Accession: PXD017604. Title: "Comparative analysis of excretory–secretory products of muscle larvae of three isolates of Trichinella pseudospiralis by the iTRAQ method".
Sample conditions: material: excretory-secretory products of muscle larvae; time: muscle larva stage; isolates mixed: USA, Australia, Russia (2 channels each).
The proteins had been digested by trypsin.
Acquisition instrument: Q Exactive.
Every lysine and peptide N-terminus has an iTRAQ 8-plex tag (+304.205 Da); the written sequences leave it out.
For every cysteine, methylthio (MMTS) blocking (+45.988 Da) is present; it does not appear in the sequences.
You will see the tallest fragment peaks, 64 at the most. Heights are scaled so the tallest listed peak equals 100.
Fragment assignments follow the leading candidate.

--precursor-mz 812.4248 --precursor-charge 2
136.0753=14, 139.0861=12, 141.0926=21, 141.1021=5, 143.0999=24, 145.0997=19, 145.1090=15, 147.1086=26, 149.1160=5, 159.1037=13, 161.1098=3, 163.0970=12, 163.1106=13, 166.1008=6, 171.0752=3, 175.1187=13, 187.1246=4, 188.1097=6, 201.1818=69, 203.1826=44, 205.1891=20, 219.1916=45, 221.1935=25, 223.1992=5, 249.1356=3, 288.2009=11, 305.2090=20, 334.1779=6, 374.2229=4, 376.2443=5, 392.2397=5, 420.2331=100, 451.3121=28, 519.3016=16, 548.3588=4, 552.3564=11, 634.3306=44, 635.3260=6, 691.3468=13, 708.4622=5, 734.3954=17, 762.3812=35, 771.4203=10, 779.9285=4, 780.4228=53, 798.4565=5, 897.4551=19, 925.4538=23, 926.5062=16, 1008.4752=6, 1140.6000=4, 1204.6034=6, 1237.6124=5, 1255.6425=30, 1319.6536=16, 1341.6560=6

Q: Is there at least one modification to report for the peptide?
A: Yes, the following: oxidation on M7.

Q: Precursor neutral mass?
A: A neutral mass of 1622.835 Da follows from (m/z − 1.00728) × 2.

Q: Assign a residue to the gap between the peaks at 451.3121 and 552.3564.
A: Peak-to-peak difference 101.0443; matches threonine (T), residue mass 101.0477.

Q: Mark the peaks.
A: 451.3121 (y(1)) | 552.3564 (y(2)) | 1204.6034 (y(8)) | 420.2331 (b(1)) | 519.3016 (b(2)) | 634.3306 (b(3)) | 691.3468 (b(4)) | 762.3812 (b(5)) | 925.4538 (b(6)) | 798.4565 (y(4)-CH4SO) | 926.5062 (y(6)-CH4SO) | 1140.6000 (y(8)-CH4SO) | 1008.4752 (b(7)-CH4SO) | 392.2397 (a(1)) | 897.4551 (a(6)) | 780.4228 (p-CH4SO++) | 136.0753 (Y immonium) | 305.2090 (tag ion)

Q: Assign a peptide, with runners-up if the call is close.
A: DVDGAYM(ox)TK
Confidence: very strong

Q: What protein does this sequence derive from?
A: Keratin, type II cytoskeletal 1 (KRT1, P04264, Homo sapiens), residues 290 to 298.

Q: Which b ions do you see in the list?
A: b1, b2, b3, b4, b5 and b6.

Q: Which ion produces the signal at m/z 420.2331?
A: For m/z 420.2331, the assignment is b(1): the first residue (D), charge 1+.

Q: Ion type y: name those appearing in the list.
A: y1, y2 and y8.